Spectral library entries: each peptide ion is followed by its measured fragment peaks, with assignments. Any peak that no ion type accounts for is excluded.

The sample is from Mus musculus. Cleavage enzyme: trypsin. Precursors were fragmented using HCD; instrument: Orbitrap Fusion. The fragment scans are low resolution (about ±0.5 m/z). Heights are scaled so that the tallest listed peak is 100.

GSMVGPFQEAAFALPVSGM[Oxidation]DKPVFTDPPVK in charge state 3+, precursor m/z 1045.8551
120.24 5 imm F
129.10 4 y1-H2O
147.15 3 y1
258.12 26 b3-H2O
276.10 15 b3
343.18 5 y3
347.21 7 a4
375.16 6 b4
404.26 4 a5
414.18 4 b5-H2O
440.32 100 y4
441.29 29 y4 iso1
529.30 3 b6
658.29 3 b7-H2O
767.65 4 y14 2+
865.80 32 y16 2+
902.56 22 y8
957.76 15 y18 2+
999.60 10 y9
1030.87 12 y19 2+
1066.81 20 y20 2+
1102.43 21 y21 2+
1166.92 16 y22 2+ or b23 2+
1230.96 8 y23 2+
1291.59 12 b25 2+
1352.98 11 y25 2+
1406.63 2 b14
Chance of being right: 99%